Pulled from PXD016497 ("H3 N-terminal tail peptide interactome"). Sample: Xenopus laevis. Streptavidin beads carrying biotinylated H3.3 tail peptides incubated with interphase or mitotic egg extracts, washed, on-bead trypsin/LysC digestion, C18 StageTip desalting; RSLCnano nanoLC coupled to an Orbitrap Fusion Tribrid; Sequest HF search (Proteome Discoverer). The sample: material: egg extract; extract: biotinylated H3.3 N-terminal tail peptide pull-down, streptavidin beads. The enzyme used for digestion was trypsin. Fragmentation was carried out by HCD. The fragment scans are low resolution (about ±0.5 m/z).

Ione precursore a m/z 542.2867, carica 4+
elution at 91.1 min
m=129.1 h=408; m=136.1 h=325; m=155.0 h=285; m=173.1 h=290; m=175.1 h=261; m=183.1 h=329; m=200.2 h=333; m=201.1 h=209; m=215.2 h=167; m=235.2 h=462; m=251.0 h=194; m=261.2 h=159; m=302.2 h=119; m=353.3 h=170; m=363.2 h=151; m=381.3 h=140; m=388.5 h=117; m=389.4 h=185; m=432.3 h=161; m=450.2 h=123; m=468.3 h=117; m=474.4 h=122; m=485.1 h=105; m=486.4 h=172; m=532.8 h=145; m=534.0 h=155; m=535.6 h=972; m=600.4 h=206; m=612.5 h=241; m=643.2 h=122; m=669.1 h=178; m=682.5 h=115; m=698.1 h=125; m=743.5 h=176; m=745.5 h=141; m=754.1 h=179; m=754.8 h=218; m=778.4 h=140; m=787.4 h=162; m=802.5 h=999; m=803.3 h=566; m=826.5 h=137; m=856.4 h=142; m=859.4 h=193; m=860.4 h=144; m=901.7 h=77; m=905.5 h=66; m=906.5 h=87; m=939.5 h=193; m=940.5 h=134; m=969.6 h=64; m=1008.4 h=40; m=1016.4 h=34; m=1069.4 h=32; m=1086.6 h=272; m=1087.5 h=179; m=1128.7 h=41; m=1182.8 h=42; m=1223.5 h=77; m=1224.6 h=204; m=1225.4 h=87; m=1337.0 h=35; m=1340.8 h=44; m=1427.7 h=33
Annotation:
mz,ion
175.1,y_1
432.3,y_3
698.1,y_5
826.5,y_6
939.5,y_7
1086.6,y_8
1223.5,y_9
612.5,y_9++
669.1,y_10++
754.1,y_12++
802.5,y_13++
535.6,y_13+++
200.2,b_2
363.2,b_3
450.2,b_4
1340.8,b_12
1069.4,y_8-NH3
183.1,b_2-NH3
643.2,b_6-NH3
136.1,immonium Y
940.5,y_7 13C
1087.5,y_8 13C
Candidate: AQYSIPGILHFLQHEWAR
Estimated confidence: confident, 99%
Other candidates: none in contention
Modifications: none | Chemical formula: C102H148N28O25 | Theoretical neutral mass: 2165.1170 Da | Matched intensity: 45% | Bonds covered: 13 of 17 | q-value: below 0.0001 | Observed mass: 2165.118 Da | Order not fixed by the main ion series: A1-Q2, G7-I8, H14-E15, W16-A17